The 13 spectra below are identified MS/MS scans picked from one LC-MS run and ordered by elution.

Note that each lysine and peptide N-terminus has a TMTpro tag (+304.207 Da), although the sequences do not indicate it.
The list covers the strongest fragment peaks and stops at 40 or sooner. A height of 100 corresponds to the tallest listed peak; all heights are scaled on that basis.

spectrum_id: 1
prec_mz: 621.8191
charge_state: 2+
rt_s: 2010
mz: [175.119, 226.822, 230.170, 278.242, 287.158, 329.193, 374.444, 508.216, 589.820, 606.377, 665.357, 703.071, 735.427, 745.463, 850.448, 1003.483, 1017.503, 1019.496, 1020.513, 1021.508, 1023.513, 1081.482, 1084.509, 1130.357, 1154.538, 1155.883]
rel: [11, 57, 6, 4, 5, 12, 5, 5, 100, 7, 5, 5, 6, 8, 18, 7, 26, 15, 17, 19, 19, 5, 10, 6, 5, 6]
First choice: STIEDM[Oxidation]AR - probable, 90%
Modified residues: oxidation on M6
Matched intensity: 41%
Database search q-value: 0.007
Observed mass: 1241.624 Da
Order taken from the database: S1-I3, M6-A7
Annotation: 175.119 [y1]; 329.193 [y3-CH4SO]; 508.216 [y4]; 589.820 [precursor-CH4SO^2]; 606.377 [b3]; 735.427 [b4]; 850.448 [b5]

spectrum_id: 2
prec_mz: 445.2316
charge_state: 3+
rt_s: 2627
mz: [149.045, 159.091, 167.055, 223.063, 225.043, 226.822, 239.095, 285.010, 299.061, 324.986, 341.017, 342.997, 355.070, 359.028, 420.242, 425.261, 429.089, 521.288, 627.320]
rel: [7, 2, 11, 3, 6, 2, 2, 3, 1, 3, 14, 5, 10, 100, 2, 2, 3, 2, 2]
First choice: DTWSDHIR - probable, 90%
Modified residues: only the fixed ones
Matched intensity: 5%
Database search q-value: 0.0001
Observed mass: 1332.673 Da
Order taken from the database: S4-D5, H6-R8
Annotation: 159.091 [Imm-W]; 420.242 [b1]; 425.261 [y3]; 521.288 [b2]; 627.320 [y5]

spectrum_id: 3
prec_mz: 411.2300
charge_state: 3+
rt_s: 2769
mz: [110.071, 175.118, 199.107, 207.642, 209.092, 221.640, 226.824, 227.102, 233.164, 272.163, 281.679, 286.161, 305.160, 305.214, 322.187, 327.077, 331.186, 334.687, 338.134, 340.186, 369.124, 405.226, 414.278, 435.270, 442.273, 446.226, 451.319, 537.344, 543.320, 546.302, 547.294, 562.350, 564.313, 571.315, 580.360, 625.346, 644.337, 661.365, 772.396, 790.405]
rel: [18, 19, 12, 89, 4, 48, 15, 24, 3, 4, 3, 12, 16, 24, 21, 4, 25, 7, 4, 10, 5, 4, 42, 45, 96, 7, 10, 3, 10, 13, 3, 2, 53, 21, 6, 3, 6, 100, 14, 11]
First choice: HEPEIFR - confident, 99%
Modified residues: only the fixed ones
Matched intensity: 80%
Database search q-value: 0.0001
Observed mass: 1230.668 Da
Order taken from the database: none
Annotation: 110.071 [Imm-H]; 175.118 [y1]; 199.107 [int. EP-CO]; 209.092 [int. EP-H2O]; 221.640 [b1^2]; 227.102 [int. EP]; 286.161 [b2^2]; 305.160 [y2-NH3]; 305.214 [intact tag]; 322.187 [y2]; 331.186 [y5^2]; 334.687 [b3^2]; 340.186 [int. PEI]; 405.226 [precursor-H2O^3]; 414.278 [a1]; 435.270 [y3]; 442.273 [b1]; 543.320 [a2]; 546.302 [y4-H2O]; 564.313 [y4]; 571.315 [b2]; 644.337 [y5-NH3]; 661.365 [y5]; 772.396 [y6-H2O]; 790.405 [y6]

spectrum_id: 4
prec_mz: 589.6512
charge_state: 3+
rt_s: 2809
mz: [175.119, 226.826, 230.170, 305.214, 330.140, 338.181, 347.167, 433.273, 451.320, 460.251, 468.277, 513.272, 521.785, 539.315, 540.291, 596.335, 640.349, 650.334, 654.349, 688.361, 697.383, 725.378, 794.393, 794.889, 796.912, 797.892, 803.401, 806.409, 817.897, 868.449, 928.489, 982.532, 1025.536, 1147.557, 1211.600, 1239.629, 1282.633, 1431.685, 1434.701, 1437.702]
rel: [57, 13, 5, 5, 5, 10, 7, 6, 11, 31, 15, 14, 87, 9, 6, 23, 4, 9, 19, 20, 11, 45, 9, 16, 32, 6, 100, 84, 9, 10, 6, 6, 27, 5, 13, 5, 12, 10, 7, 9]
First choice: YAGEPTRVEIGDR - confident, 99%
Modified residues: only the fixed ones
Matched intensity: 58%
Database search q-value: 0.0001
Observed mass: 1765.932 Da
Order taken from the database: P5-R7, V8-E9, G11-D12
Annotation: 175.119 [y1]; 305.214 [intact tag]; 330.140 [y3-NH3]; 347.167 [y3]; 460.251 [y4]; 468.277 [b1]; 513.272 [y9-NH3^2]; 521.785 [y9^2]; 539.315 [b2]; 540.291 [b7^2]; 596.335 [b3]; 650.334 [y12^2]; 654.349 [b9^2]; 688.361 [y6]; 697.383 [a4]; 725.378 [b4]; 796.912 [b12^2]; 928.489 [y8-NH3]; 1025.536 [y9-NH3]; 1211.600 [y11-NH3]; 1282.633 [y12-NH3]

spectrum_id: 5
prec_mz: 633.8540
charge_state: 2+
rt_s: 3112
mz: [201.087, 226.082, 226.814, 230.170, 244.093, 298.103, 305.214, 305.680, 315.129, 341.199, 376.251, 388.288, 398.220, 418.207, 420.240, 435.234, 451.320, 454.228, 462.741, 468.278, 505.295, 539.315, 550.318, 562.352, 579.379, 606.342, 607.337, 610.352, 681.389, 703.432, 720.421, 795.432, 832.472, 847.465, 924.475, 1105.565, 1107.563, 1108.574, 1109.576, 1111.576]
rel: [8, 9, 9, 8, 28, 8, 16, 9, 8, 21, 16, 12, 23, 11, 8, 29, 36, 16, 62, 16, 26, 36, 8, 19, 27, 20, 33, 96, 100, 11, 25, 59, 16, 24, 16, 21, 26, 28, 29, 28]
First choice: DVIAEPYR - probable, 90%
Modified residues: only the fixed ones
Matched intensity: 12%
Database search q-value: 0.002
Observed mass: 1265.693 Da
Order taken from the database: V2-A4, P6-R8
Annotation: 305.214 [intact tag]; 418.207 [y3-NH3]; 420.240 [b1]; 435.234 [y3]; 703.432 [b4]; 832.472 [b5]; 847.465 [y7]

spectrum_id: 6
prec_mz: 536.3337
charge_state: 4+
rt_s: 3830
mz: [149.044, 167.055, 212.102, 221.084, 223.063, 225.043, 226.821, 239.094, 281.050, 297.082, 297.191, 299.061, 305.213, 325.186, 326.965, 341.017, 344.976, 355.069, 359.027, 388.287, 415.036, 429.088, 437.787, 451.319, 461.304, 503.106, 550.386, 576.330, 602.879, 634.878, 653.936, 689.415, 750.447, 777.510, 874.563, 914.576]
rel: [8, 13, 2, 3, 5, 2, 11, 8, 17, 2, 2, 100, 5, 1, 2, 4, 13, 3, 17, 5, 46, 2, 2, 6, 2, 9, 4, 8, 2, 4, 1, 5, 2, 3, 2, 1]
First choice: GVDIM[Oxidation]KPGGLVK - probable, 90%
Modified residues: oxidation on M5
Matched intensity: 13%
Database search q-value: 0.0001
Observed mass: 2141.306 Da
Order taken from the database: G1-V2, G8-L10
Annotation: 305.213 [intact tag]; 437.787 [y6^2]; 451.319 [y1]; 461.304 [b2]; 550.386 [y2]; 576.330 [b3]; 634.878 [b6^2]; 653.936 [y7^2]; 689.415 [b4]; 777.510 [y5]; 874.563 [y6]

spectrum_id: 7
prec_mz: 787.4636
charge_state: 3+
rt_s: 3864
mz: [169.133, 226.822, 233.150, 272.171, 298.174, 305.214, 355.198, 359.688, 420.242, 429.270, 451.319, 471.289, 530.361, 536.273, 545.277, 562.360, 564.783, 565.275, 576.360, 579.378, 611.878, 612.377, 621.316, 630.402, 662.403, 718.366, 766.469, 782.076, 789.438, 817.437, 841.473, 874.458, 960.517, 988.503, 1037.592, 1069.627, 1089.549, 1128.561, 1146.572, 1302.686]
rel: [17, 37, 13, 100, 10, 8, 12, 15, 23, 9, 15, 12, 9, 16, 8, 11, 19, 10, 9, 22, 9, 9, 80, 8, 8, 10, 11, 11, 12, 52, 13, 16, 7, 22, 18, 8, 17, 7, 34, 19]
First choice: KGM[Oxidation]PIATPVFDGAK - confident, 99%
Modified residues: oxidation on M3
Matched intensity: 16%
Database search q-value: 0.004
Observed mass: 2359.369 Da
Order taken from the database: K1-M3, P4-I5, P8-V9, F10-D11, G12-A13
Annotation: 305.214 [intact tag]; 451.319 [y1]; 471.289 [b3^2]; 576.360 [b5^2]; 579.378 [y3]; 611.878 [b6^2]; 612.377 [b6^2 isotope]; 662.403 [b7^2]; 841.473 [y5]; 1037.592 [y7]
Likely co-fragmented peptide: GSGDPVGNTGPVTI (2+, m/z 787.92): 233.150 [y2]; 429.270 [y4]; 621.316 [b4]; 718.366 [b5]; 817.437 [b6]; 874.458 [b7]; 988.503 [b8]; 1089.549 [b9]; 1146.572 [b10]

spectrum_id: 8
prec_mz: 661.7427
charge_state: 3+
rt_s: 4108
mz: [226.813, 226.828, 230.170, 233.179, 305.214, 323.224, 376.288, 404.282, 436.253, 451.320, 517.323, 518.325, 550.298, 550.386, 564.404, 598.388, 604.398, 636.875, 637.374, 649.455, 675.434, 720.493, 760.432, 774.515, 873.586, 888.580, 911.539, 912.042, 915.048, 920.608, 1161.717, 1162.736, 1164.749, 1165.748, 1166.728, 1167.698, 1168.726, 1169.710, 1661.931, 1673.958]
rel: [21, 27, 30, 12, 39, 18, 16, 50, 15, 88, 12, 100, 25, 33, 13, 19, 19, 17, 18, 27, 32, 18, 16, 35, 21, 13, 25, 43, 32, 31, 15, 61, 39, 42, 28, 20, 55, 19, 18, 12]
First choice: YKATEALFK - probable, 90%
Modified residues: only the fixed ones
Matched intensity: 17%
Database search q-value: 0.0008
Observed mass: 1982.206 Da
Order taken from the database: Y1-T4, E5-A6
Annotation: 305.214 [intact tag]; 451.320 [y1]; 598.388 [y2]; 636.875 [b6^2]; 637.374 [b6^2 isotope]; 911.539 [y5]
Likely co-fragmented peptide: VSLAVVK (2+, m/z 662.45): 550.386 [y2]; 604.398 [b3]; 649.455 [y3]; 675.434 [b4]; 720.493 [y4]; 920.608 [y6]

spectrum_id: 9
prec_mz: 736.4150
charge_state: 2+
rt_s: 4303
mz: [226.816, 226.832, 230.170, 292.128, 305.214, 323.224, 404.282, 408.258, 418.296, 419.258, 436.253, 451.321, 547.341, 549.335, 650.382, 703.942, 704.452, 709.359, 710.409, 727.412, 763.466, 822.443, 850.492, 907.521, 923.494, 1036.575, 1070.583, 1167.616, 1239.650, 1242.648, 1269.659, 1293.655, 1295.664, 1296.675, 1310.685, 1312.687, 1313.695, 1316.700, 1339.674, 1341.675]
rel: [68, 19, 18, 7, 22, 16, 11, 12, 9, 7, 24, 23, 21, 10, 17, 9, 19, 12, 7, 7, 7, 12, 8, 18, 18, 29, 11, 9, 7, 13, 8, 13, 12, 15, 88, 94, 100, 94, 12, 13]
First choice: MLTLSGYQVR - confident, 99%
Modified residues: only the fixed ones
Matched intensity: 22%
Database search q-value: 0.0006
Observed mass: 1470.815 Da
Order taken from the database: Q8-R10
Annotation: 305.214 [intact tag]; 408.258 [a1]; 436.253 [b1]; 549.335 [b2]; 650.382 [b3]; 709.359 [y6]; 727.412 [precursor-H2O^2]; 763.466 [b4]; 822.443 [y7]; 850.492 [b5]; 907.521 [b6]; 923.494 [y8]; 1036.575 [y9]; 1070.583 [b7]

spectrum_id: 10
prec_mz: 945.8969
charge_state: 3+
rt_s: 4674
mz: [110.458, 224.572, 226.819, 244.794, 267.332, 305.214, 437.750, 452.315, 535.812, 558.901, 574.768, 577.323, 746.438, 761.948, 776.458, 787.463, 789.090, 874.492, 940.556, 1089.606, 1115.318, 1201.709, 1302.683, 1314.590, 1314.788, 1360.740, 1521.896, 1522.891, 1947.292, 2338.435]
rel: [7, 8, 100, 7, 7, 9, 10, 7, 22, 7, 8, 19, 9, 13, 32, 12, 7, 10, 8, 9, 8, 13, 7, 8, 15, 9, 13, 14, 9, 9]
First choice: QGSPLSLTLIPESKPGNGK - probable, 90%
Modified residues: only the fixed ones
Matched intensity: 35%
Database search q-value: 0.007
Observed mass: 2834.669 Da
Order taken from the database: Q1-S3, P4-L5, L7-L9, P11-K14, P15-K19
Annotation: 305.214 [intact tag]; 577.323 [b3]; 746.438 [int. PESK]; 776.458 [y5]; 787.463 [b5]; 874.492 [b6]; 1201.709 [b9]; 1314.788 [b10]; 1521.896 [y9]; 1522.891 [b12-H2O]

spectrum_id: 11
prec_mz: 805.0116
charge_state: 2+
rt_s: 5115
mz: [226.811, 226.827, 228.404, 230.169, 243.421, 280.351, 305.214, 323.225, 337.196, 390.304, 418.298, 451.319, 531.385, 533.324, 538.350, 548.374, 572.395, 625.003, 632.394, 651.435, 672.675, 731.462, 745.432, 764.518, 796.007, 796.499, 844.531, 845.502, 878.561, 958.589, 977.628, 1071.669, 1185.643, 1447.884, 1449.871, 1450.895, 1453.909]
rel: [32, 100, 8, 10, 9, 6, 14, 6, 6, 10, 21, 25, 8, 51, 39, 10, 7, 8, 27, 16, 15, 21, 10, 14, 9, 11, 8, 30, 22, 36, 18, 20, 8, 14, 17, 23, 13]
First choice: LDVVNLISK - confident, 99%
Modified residues: only the fixed ones
Matched intensity: 55%
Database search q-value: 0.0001
Observed mass: 1608.009 Da
Order taken from the database: none
Annotation: 305.214 [intact tag]; 390.304 [a1]; 418.298 [b1]; 451.319 [y1]; 533.324 [b2]; 538.350 [y2]; 632.394 [b3]; 651.435 [y3]; 731.462 [b4]; 764.518 [y4]; 796.007 [precursor-H2O^2]; 796.499 [precursor-NH3^2]; 845.502 [b5]; 878.561 [y5]; 958.589 [b6]; 977.628 [y6]; 1071.669 [b7]

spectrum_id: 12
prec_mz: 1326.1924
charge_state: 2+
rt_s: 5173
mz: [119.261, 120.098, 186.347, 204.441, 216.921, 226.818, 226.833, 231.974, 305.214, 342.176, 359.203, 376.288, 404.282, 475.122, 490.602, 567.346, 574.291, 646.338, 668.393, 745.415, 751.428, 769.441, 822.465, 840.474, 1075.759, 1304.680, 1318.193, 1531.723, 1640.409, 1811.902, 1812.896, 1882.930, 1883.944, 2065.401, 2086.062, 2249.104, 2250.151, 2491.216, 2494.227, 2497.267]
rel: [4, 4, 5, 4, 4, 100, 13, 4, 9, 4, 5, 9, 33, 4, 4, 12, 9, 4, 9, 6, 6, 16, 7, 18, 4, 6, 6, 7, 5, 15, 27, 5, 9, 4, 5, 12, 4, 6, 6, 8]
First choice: VYTTAPALQFYSGNFLGGTPSR - probable, 90%
Modified residues: only the fixed ones
Matched intensity: 46%
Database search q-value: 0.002
Observed mass: 2650.370 Da
Order taken from the database: P6-L16, G17-T19, P20-R22
Annotation: 305.214 [intact tag]; 342.176 [y3-NH3]; 359.203 [y3]; 376.288 [a1]; 404.282 [b1]; 567.346 [b2]; 574.291 [y6]; 668.393 [b3]; 751.428 [b4-H2O]; 769.441 [b4]; 822.465 [b5-H2O]; 840.474 [b5]; 1811.902 [y17]; 1812.896 [y17 isotope]; 1882.930 [y18]; 1883.944 [y18 isotope]

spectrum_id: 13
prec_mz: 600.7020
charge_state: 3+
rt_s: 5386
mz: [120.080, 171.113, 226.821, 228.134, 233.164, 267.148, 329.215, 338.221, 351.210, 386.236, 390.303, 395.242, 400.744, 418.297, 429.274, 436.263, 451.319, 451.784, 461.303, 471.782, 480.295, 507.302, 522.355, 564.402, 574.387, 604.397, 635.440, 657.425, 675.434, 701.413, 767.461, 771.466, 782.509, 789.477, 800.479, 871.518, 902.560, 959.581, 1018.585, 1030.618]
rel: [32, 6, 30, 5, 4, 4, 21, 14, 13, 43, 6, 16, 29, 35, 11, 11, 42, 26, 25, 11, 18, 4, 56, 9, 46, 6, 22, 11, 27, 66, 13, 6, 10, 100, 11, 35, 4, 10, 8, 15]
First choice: LPGEVAFFIAK - confident, 99%
Modified residues: only the fixed ones
Matched intensity: 38%
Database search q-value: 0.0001
Observed mass: 1799.084 Da
Order taken from the database: P2-E4
Annotation: 120.080 [Imm-F]; 390.303 [a1]; 418.297 [b1]; 451.319 [y1]; 522.355 [y2]; 635.440 [y3]; 701.413 [b4]; 782.509 [y4]; 800.479 [b5]; 871.518 [b6]; 1018.585 [b7]

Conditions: The digesting enzyme was trypsin. MS used: Orbitrap Fusion Lumos.